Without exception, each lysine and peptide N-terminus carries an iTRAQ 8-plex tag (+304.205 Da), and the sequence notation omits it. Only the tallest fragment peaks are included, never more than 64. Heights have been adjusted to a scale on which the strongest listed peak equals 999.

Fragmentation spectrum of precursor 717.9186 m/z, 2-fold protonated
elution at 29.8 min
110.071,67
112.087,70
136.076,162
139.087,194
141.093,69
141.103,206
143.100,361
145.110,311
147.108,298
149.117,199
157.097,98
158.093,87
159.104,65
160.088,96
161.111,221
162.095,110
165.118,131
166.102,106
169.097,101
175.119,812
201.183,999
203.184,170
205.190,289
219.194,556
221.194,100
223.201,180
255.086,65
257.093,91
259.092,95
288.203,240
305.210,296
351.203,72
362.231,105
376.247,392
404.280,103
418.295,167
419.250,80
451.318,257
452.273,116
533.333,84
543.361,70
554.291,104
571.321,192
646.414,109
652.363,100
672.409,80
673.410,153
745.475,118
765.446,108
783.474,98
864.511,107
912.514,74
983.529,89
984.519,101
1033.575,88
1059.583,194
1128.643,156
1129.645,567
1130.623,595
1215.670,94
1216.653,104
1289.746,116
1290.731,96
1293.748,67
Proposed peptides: {"AFELVPAVER": "99%"}
Monoisotopic mass: 1433.8185 Da; Precursor error: +2.9 ppm
Assignments:
- R-NH3 immonium, 112.087
- y_1-NH3, 158.093
- y_1, 175.119
- b_1, 376.247
- y_5-NH3, 554.291
- y_5, 571.321
- b_3, 652.363
- b_4, 765.446
- y_7, 783.474
- b_5, 864.511
- y_8, 912.514
- y_9, 1059.583

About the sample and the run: The biological material was derived from Acanthochromis polyacanthus. The sample: material: whole brain; time: juvenile, 5 weeks old; extract: protein, tryptic peptides, SCX fractionated; mixed channels: control and elevated CO2 (short-term, long-term, inter-generational) for sensitive and tolerant parental phenotypes. Digested with trypsin. Instrument = Q Exactive HF.